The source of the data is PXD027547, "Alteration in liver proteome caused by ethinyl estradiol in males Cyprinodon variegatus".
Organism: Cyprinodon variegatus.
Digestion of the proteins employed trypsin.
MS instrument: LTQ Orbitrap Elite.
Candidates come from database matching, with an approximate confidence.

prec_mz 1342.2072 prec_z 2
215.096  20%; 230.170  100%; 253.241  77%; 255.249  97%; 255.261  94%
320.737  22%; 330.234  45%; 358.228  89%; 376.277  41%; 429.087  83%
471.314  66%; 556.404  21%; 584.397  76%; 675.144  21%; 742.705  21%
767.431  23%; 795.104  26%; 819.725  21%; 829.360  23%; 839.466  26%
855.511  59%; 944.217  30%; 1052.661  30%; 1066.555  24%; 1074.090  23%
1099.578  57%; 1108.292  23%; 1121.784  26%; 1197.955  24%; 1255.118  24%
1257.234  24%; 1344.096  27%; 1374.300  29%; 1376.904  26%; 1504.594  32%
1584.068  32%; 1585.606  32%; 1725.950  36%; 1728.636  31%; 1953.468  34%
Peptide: [+229.1629]-QILVGDIGETVDDPYGC[+57.0215]FVK[+229.1629] 0.90
Modifications: a TMT 6/10/11-plex tag on the N-terminus, carbamidomethylation on C17 and a TMT 6/10/11-plex tag on K20 | Formula: C115[13C]8H193N25[15N]2O37S | Theoretical neutral mass: 2682.3980 Da | Mass error: +0.7 ppm | Backbone bonds with an ion: 7 of 19 | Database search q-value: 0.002 | Protein match: Cofilin 2 (muscle) (A0A3Q2CLJ7) | Position in protein: 54-73 | Organism: Cyprinodon variegatus | Observed mass: 2682.400 Da | Order not fixed by the main ion series: V4-D6, I7-D13, P14-Y15, G16-V19
Ion assignments: y(1) +K[+229.1629] 376.277 | y(5) 839.466 | y(7) +PY 1099.578 | b(1) +[+229.1629]-Q 358.228 | b(2) +I 471.314 | b(3) +L 584.397 | b(6) +VGD 855.511 | a(1) 330.234 | a(3) 556.404 | cleaved tag 230.170